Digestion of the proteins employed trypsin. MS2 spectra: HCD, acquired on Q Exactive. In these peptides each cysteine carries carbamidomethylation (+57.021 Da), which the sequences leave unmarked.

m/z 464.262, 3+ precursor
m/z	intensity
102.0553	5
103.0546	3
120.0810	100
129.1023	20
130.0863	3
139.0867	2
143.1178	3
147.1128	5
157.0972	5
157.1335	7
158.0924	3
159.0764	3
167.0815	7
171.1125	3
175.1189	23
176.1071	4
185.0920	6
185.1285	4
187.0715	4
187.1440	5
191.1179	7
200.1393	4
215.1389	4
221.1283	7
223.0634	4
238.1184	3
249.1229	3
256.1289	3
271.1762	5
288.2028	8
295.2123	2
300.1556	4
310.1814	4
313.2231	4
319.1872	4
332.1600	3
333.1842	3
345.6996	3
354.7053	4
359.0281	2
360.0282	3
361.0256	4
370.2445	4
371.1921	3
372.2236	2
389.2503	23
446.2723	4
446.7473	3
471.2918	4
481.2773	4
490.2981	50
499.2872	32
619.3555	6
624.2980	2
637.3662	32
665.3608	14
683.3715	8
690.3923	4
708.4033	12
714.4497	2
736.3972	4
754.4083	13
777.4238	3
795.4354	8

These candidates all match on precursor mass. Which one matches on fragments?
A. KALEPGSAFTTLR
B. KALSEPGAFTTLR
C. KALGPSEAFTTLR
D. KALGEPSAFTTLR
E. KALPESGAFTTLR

The answer is D. Matched fragment ions of the b and y series: 13 for A, 12 for B, 13 for C, 16 for D and 12 for E.

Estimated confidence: confident
Assignments: 102.0553 = Imm-E; 120.0810 = Imm-F; 143.1178 = int(LG-CO); 157.0972 = int(PS-CO); 157.1335 = int(AL-CO); 158.0924 = y1-NH3; 159.0764 = int(SA); 167.0815 = int(PS-H2O); 171.1125 = int(LG); 175.1189 = y1; 185.0920 = int(PS); 185.1285 = int(AL); 187.0715 = int(GE); 187.1440 = int(TL-CO); 200.1393 = b2; 215.1389 = int(TL); 221.1283 = int(FT-CO); 238.1184 = int(PSA-H2O); 249.1229 = int(FT); 256.1289 = int(PSA); 271.1762 = y2-NH3; 288.2028 = y2; 295.2123 = b3-H2O; 300.1556 = int(LGE); 310.1814 = y5-H2O 2+; 313.2231 = b3; 319.1872 = y5 2+; 333.1842 = b7-H2O 2+; 345.6996 = y6-H2O 2+; 354.7053 = y6 2+; 370.2445 = b4; 371.1921 = int(ALGE); 372.2236 = y3-NH3; 389.2503 = y3; 446.7473 = y8 2+; 471.2918 = a5; 481.2773 = b5-H2O; 490.2981 = y4; 499.2872 = b5; 619.3555 = y5-H2O; 637.3662 = y5; 665.3608 = b7-H2O; 683.3715 = b7; 690.3923 = y6-H2O; 708.4033 = y6; 736.3972 = b8-H2O; 754.4083 = b8; 777.4238 = y7-H2O; 795.4354 = y7